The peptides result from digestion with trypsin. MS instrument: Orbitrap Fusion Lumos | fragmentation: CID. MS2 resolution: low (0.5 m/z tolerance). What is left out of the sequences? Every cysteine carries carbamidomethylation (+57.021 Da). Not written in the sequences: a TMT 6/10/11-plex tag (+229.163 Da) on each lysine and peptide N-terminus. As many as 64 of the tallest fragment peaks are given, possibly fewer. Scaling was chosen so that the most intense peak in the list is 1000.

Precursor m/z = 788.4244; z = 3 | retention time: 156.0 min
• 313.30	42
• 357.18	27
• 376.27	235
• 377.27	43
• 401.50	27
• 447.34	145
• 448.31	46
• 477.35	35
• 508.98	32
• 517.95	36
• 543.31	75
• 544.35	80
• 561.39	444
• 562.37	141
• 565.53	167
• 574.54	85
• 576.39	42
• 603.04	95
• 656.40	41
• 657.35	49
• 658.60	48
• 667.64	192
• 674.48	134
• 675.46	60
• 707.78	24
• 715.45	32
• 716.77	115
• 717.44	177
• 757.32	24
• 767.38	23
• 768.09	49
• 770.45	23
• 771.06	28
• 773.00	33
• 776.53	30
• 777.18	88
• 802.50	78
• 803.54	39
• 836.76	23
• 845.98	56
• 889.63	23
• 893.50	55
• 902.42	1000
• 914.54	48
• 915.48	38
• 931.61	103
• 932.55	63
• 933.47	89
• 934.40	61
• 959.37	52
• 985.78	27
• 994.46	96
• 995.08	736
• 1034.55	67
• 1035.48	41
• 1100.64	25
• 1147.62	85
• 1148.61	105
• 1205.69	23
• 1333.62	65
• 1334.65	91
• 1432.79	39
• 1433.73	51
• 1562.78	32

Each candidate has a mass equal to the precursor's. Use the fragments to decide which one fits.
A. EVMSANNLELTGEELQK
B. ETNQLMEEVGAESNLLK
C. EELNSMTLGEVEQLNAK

EELNSMTLGEVEQLNAK, candidate C.

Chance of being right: 99%
Annotation: 376.27 [y1]; 377.27 [y1 M+1]; 447.34 [y2]; 448.31 [y2 M+1]; 543.31 [y3-H2O]; 544.35 [y3-NH3]; 561.39 [y3]; 562.37 [y3 M+1]; 565.53 [b8-H2O²⁺]; 574.54 [b8²⁺]; 603.04 [b9²⁺]; 667.64 [b10²⁺]; 674.48 [y4]; 675.46 [y4 M+1]; 715.45 [b4]; 716.77 [b11²⁺]; 902.42 [b14²⁺]; 914.54 [y6-NH3]; 931.61 [y6]; 932.55 [y6 M+1]; 933.47 [b6]; 934.40 [b6 M+1]; 1034.55 [b7]; 1035.48 [b7 M+1]; 1147.62 [b8]; 1333.62 [b10]; 1432.79 [b11]